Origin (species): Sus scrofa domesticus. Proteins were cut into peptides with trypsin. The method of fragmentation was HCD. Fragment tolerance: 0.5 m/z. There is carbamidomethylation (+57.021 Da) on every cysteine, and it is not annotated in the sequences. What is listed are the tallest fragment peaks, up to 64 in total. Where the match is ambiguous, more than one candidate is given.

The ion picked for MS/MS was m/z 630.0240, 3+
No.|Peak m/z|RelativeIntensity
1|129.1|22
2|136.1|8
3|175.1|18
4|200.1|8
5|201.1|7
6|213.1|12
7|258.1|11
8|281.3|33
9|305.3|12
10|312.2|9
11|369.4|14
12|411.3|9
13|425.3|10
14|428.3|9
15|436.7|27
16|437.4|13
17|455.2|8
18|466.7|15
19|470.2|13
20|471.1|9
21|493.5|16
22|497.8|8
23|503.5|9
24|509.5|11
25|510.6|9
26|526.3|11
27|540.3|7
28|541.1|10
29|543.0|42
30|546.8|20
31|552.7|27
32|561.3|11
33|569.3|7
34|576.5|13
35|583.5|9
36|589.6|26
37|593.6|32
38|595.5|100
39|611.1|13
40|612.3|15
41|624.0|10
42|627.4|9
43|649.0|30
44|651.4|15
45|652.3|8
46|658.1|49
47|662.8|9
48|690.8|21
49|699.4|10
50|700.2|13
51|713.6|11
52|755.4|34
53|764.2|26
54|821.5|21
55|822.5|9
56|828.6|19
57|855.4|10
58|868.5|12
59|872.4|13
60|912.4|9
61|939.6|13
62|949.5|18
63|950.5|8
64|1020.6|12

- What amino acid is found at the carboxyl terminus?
  Arginine [R].

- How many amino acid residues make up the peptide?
  Number of residues: 18.

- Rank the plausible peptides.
  1. RGLQATQLAQGLGYKGAR 99%

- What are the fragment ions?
  m/z 129.1: a1
m/z 136.1: imm. Y
m/z 175.1: y1
m/z 411.3: y8^2
m/z 526.3: b5
m/z 624.0: p-18^3
m/z 627.4: b6
m/z 651.4: y6
m/z 652.3: y6 iso1
m/z 755.4: b7
m/z 821.5: y8
m/z 822.5: y8 iso1
m/z 868.5: b8
m/z 939.6: b9
m/z 949.5: y9
m/z 950.5: y9 iso1
m/z 1020.6: y10